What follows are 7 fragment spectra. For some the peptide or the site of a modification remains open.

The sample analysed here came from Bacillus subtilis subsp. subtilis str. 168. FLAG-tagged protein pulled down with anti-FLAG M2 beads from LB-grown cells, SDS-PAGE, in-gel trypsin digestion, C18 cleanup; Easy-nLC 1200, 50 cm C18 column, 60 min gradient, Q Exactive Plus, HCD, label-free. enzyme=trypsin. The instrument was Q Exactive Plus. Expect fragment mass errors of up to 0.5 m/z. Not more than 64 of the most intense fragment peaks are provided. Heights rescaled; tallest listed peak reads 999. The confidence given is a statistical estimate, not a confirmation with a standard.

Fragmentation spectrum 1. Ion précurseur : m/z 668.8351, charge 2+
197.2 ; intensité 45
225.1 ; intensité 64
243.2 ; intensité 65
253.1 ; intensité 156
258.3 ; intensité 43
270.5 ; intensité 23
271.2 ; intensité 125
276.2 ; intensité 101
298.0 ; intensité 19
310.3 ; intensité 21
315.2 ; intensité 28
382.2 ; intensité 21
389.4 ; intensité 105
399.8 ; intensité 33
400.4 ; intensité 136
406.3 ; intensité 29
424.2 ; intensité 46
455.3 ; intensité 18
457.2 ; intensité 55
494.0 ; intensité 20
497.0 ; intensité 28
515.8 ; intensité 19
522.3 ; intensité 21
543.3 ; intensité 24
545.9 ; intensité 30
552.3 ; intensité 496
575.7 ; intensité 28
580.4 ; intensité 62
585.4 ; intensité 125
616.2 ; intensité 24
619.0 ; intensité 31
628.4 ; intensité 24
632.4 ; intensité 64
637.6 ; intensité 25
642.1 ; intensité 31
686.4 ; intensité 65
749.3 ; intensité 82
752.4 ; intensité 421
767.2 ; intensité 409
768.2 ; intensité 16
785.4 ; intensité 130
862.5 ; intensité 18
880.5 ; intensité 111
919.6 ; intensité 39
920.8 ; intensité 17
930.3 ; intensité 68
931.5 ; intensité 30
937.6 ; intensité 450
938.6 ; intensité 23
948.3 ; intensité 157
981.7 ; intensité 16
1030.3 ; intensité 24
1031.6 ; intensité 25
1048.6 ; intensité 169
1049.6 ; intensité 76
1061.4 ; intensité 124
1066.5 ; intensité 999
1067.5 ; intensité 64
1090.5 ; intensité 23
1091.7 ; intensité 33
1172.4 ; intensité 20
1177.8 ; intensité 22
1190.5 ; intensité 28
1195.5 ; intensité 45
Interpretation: [+42.0106]-VEEGQTVYIEK [85%]; else none of these [15%]
Chemical formula: C59H93N13O22
Bonds covered: 10 of 10
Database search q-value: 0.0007
Organism: Bacillus subtilis
Peak annotations:
1066.5,y9
552.3,y4
937.6,y8
752.4,y6
767.2,b7-18
1048.6,y9-18
948.3,b8
253.1,b2-18
400.4,b3
785.4,b7
585.4,b5
271.2,b2
1061.4,b9
880.5,y7
389.4,y3
276.2,y2
930.3,b8-18
686.4,b6
243.2,a2
1067.5,y9 M+1
457.2,b4
1195.5,y10
258.3,y2-18
919.6,y8-18
1190.5,b10
938.6,y8 M+1
382.2,b3-18
1172.4,b10-18
862.5,y7-18
920.8,y8-18 M+1
768.2,b7-18 M+1

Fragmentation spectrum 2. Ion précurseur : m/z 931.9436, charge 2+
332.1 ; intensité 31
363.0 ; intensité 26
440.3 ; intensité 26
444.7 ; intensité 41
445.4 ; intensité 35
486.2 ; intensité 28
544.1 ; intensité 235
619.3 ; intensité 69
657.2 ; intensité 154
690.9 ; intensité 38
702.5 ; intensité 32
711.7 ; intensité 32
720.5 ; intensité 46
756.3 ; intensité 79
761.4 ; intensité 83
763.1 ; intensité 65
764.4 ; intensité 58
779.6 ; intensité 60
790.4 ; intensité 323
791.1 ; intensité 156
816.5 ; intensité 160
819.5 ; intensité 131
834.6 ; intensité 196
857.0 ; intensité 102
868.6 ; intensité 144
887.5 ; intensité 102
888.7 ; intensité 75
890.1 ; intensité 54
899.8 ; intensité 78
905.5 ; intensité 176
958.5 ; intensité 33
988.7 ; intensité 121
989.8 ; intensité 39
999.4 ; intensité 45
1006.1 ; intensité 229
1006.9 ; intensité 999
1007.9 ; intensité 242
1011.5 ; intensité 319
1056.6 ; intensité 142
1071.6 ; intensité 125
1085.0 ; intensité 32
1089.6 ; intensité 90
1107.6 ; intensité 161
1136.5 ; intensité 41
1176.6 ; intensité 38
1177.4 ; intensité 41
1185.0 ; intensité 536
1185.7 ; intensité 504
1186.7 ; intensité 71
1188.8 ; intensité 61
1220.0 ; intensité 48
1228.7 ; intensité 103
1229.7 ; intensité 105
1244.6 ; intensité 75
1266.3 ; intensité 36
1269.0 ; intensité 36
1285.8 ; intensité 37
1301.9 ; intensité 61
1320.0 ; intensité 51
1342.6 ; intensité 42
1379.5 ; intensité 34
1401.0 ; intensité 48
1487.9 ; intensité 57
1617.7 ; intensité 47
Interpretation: [+27.9949]-GMDIVIVTTANTDEEAR [90%]
Chemical formula: C76H127N21O31S
Bonds covered: 8 of 16
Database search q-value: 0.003
Organism: Bacillus subtilis
Peak annotations:
1011.5,b10-18
544.1,b5
1006.1,y9
905.5,y8
1107.6,y10
657.2,b6
756.3,b7
1244.6,b12
619.3,y5
1617.7,b15
1342.6,b13-17
958.5,b9
332.1,b3

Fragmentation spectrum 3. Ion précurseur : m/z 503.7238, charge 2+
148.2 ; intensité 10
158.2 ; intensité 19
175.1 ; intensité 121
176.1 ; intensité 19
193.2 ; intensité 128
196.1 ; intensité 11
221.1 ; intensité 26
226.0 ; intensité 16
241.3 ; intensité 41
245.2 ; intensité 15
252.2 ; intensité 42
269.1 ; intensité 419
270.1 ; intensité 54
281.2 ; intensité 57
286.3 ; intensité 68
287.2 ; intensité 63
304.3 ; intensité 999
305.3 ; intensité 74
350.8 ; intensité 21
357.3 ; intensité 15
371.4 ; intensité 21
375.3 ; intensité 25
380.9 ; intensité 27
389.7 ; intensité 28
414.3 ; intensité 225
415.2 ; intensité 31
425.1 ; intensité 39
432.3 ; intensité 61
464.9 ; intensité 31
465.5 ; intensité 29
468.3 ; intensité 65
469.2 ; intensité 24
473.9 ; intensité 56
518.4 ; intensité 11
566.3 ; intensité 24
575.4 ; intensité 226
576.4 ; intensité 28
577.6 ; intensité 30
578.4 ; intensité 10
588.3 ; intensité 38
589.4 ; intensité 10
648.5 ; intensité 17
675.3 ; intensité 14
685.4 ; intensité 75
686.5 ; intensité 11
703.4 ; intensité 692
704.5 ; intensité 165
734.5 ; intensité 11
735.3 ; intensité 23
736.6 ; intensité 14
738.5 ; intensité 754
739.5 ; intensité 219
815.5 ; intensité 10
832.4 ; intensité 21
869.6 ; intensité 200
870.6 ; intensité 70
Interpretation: HMYGVN[+0.9840]ER [99%]
Chemical formula: C42H63N13O14S
Bonds covered: 6 of 7
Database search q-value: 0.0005
Organism: Bacillus subtilis
Peak annotations:
304.3,y2
738.5,y6
703.4,b6
269.1,b2
575.4,y5
414.3,b3-18
739.5,y6 M+1
869.6,y7
704.5,b6 M+1
175.1,y1
685.4,b6-18
870.6,y7 M+1
286.3,y2-18
432.3,b3
252.2,b2-17
241.3,a2
588.3,b5
576.4,y5 M+1
832.4,b7
589.4,b5 M+1

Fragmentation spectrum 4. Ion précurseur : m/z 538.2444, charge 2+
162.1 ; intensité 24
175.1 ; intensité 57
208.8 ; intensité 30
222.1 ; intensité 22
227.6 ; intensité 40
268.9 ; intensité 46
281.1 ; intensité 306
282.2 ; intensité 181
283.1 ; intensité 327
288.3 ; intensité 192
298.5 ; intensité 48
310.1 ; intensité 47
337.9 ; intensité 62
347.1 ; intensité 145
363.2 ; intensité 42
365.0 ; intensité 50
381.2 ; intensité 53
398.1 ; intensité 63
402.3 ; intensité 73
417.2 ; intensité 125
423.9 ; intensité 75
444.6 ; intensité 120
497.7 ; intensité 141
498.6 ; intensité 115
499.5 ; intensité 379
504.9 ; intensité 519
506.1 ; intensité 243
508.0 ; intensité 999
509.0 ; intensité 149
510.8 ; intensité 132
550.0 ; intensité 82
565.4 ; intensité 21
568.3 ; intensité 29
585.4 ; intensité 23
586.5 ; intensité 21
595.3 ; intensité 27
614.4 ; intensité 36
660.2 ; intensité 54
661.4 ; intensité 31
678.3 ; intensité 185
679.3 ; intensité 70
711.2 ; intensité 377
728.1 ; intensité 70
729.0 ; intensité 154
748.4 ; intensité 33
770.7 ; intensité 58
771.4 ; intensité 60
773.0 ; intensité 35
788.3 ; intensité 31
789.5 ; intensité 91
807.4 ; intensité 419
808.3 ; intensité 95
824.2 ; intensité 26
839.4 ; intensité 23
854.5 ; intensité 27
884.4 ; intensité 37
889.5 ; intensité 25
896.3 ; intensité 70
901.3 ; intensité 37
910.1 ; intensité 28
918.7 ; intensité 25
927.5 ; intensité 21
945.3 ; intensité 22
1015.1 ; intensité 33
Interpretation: [+26.0157]-NQENM[+15.9949]EIR [85%]; else none of these [15%]
Bonds covered: 6 of 7
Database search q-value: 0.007
Organism: Bacillus subtilis
Peak annotations:
807.4,y6
283.1,y4(2+)
288.3,y2
678.3,y5
417.2,y3
808.3,y6 M+1
679.3,y5 M+1
398.1,b3
175.1,y1
660.2,y5-18
381.2,b3-17
884.4,b7-17
901.3,b7
788.3,b6

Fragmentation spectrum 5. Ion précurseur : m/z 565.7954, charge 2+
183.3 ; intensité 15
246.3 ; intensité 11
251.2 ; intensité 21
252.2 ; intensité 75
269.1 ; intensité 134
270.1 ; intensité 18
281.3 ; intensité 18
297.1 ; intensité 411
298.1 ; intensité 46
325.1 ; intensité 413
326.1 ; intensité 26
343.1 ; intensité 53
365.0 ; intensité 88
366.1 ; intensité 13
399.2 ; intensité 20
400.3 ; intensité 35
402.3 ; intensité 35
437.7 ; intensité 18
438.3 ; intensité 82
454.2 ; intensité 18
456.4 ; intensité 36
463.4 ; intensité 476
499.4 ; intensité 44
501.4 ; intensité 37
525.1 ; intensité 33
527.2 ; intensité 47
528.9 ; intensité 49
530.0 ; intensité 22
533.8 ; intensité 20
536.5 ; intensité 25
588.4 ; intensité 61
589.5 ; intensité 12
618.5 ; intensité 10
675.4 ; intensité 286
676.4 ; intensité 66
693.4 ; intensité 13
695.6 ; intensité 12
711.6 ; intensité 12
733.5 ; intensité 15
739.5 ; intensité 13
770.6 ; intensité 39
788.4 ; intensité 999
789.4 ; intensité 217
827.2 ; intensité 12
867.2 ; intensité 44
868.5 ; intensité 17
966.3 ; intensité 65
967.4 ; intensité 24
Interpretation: [+42.0106]-YHLSGEGVVK [85%]; else none of these [15%]
Chemical formula: C51H79N13O16
Bonds covered: 5 of 9
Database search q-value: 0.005
Organism: Bacillus subtilis
Peak annotations:
788.4,y8
463.4,y9(2+)
325.1,b2-18
675.4,y7
789.4,y8 M+1
365.0,b6(2+)
438.3,b3-18
676.4,y7 M+1
588.4,y6
343.1,b2
770.6,y8-18
456.4,b3
402.3,y4
525.1,b4-18
589.5,y6 M+1

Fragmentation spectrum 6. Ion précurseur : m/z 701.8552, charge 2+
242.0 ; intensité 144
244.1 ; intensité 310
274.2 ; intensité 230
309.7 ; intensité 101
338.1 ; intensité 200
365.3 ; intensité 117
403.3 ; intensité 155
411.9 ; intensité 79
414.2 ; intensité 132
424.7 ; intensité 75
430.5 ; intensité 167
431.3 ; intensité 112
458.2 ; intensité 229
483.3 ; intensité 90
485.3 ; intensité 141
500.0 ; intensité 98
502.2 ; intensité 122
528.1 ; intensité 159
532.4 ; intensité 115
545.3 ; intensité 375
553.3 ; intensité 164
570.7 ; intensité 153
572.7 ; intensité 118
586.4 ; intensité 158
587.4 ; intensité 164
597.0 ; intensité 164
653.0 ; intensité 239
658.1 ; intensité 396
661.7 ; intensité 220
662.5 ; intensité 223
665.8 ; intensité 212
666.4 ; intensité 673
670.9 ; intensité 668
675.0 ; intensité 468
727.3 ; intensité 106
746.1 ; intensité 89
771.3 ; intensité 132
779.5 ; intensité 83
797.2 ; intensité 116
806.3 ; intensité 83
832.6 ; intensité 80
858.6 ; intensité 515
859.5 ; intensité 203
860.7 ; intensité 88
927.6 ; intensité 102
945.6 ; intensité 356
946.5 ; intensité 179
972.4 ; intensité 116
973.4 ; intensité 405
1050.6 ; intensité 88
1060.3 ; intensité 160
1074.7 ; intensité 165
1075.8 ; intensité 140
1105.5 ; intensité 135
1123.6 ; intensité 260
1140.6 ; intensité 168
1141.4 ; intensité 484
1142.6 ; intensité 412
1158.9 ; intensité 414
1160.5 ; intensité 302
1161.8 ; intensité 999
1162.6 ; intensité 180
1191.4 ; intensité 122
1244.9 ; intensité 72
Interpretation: [+26.0157]-NTSESSLLDSVPK [75%]; else none of these [25%]
Peak annotations:
1161.8,y11
858.6,y8
973.4,b9
545.3,y5 or b5
945.6,y9
244.1,y2
458.2,b4
859.5,y8 M+1
946.5,y9 M+1
430.5,y4
1074.7,y10
242.0,b2
1075.8,y10 M+1
727.3,b7-18
927.6,y9-18
1244.9,y12-18

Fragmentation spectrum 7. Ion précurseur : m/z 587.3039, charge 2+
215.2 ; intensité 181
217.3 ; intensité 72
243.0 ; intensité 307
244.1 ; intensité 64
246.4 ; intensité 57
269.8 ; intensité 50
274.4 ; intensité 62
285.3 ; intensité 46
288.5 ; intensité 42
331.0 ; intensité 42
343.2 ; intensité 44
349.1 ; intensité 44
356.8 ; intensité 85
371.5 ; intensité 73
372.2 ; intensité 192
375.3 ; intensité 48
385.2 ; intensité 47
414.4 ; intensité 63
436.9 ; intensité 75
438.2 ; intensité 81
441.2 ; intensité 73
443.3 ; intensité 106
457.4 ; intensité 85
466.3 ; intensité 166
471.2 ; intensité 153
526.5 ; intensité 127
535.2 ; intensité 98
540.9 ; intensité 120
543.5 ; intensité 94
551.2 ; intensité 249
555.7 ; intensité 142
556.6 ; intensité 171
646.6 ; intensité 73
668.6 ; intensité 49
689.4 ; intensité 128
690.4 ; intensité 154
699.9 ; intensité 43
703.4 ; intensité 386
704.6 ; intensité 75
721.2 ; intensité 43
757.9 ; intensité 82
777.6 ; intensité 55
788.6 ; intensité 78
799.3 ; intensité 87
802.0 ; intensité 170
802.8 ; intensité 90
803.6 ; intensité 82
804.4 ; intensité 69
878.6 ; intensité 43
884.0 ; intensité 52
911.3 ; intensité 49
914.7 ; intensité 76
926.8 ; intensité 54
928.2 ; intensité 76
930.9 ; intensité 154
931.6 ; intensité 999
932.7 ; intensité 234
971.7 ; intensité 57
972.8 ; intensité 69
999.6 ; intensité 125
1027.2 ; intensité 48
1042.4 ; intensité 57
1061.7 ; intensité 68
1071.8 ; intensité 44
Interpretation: LEQ[+0.9840]LNEAEVK [70%]; else LEQLN[+0.9840]EAEVK [25%]
Same sequence; the site is what is uncertain.
Organism: Bacillus subtilis
Peak annotations under the best match:
931.6,y8
243.0,b2
932.7,y8 M+1
372.2,b3
215.2,a2
466.3,y8(2+)
689.4,y6
999.6,a9
799.3,b7
457.4,a4 or y8-18(2+)
246.4,y2
911.3,b8-17
375.3,y3